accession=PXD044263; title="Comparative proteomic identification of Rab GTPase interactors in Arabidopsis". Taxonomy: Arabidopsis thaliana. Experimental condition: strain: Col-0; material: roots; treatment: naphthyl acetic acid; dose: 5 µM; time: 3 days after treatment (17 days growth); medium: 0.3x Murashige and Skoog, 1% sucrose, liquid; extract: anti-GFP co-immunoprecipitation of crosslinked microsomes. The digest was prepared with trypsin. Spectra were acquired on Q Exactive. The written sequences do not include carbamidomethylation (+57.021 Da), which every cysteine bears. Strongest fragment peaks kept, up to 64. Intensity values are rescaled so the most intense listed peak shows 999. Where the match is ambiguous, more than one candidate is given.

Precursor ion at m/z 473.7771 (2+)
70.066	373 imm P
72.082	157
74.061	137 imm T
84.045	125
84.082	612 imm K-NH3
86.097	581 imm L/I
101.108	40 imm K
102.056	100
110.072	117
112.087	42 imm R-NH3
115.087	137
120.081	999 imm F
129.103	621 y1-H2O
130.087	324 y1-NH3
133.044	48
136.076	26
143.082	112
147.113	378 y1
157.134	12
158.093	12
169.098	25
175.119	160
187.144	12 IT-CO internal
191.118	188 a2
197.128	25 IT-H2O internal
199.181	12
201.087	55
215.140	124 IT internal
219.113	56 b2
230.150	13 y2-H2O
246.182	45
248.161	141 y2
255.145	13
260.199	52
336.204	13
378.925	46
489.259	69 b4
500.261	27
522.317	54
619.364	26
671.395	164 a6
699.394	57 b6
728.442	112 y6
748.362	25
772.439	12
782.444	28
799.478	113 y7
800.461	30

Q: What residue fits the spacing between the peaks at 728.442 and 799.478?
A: Observed 71.036, residue mass 71.037, matched to alanine (A).

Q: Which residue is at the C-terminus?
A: Lysine, i.e. K.

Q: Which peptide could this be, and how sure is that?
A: FANRPITK
Match confidence: confident, 99%

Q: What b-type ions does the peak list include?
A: b2, b4 and b6.